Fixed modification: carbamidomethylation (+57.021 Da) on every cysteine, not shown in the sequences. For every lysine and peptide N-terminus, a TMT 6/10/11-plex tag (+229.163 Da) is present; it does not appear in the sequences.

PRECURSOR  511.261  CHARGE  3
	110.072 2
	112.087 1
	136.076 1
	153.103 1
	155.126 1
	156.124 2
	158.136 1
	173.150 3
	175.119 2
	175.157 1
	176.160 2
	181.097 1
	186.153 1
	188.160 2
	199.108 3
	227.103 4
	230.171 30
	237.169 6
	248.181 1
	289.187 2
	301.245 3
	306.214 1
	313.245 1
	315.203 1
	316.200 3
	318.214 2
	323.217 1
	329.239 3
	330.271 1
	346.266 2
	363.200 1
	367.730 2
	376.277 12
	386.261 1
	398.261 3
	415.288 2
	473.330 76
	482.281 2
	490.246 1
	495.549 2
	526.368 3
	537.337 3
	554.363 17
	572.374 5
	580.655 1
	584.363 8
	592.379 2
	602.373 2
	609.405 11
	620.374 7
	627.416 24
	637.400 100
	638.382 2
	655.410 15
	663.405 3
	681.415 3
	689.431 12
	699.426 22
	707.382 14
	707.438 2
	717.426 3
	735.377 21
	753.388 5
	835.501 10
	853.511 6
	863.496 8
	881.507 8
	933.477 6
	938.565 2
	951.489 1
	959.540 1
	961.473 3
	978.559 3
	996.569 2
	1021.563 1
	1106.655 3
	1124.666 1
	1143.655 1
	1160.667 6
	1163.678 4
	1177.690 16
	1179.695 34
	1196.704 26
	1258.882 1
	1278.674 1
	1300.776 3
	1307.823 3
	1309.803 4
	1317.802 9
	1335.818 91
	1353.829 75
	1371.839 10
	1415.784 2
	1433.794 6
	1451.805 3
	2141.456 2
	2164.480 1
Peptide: VS(ph)RT(ph)PEPK (confidence 99%)
Theoretical neutral mass: 1530.7614 Da
Bond coverage: 5 of 7
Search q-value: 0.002
Protein: Serine/arginine repetitive matrix protein 1 (SRRM1, Q8IYB3)
Location: 724-731
Neutral mass: 1530.761 Da
Residues whose order the peaks leave open: S2-T4
Peak assignments: [(112.087, "Imm-R-NH3"), (230.171, "cleaved tag"), (237.169, "y2^2"), (301.245, "a1"), (329.239, "b1"), (376.277, "y1"), (398.261, "b2-H3PO4"), (473.330, "y2"), (554.363, "b3-H3PO4"), (584.363, "y3-H2O"), (602.373, "y3"), (681.415, "y4-H2O"), (699.426, "y4"), (735.377, "b4-H3PO4"), (938.565, "y6-H3PO4"), (961.473, "b6-H3PO4")]

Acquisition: The origin of the sample is Homo sapiens. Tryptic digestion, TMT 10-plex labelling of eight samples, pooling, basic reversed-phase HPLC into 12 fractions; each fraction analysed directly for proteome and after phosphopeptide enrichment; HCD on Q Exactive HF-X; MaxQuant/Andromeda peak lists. Digestion of the proteins employed trypsin. Instrument for these spectra: Q Exactive HF-X. Multiply charged fragments may be listed at their singly charged m/z, since the data were charge-deconvoluted.